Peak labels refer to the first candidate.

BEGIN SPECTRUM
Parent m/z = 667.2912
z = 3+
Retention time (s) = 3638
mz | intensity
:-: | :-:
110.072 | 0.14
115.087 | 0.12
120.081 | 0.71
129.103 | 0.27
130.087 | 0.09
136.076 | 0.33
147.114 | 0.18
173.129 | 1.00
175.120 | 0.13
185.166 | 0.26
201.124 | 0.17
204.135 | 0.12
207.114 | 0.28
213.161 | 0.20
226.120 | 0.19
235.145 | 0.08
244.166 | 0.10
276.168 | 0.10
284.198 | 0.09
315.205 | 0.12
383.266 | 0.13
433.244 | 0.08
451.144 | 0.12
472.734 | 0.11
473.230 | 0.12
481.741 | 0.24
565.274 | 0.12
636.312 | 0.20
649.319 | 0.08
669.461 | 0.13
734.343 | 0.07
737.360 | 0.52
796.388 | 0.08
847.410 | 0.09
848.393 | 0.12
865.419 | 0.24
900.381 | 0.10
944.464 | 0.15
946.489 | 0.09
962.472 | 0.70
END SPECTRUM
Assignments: no assignments
Best match: no confident match
Precursor neutral mass: 1998.852 Da

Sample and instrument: Proteins were subjected to digestion with trypsin. Fragmentation = HCD.